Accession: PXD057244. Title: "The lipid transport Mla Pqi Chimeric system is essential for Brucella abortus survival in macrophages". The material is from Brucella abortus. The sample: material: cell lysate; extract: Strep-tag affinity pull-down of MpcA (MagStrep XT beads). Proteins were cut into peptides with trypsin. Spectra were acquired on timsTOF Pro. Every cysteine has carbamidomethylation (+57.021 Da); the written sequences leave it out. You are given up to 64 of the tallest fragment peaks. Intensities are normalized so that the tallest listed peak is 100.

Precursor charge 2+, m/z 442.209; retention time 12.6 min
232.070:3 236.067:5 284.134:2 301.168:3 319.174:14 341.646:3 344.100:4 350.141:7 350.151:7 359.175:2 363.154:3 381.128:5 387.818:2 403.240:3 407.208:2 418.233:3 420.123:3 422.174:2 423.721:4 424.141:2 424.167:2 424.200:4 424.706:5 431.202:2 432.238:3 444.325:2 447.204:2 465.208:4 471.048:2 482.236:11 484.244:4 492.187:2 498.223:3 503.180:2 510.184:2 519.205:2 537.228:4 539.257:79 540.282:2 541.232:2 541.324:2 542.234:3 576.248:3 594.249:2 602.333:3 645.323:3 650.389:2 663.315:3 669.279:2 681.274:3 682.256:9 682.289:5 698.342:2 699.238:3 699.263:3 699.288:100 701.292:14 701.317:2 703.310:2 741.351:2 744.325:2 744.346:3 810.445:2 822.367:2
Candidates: {"AICGYGSR": "99%"}
Modifications: only the fixed ones
Formula: C36H58N12O12S
Calculated monoisotopic mass: 882.4018 Da
Share of listed intensity explained: 58%
From protein: Glucose-6-phosphate isomerase (pgi, Q57F73)
Protein positions: 324-331
Species: Brucella abortus
Residues the ladder does not order: A1-I2, G6-R8
Peak identities: 319.174 -> y3, 482.236 -> y4, 539.257 -> y5, 699.288 -> y6, 350.151 -> y6^2, 465.208 -> y4-NH3, 681.274 -> y6-H2O, 682.256 -> y6-NH3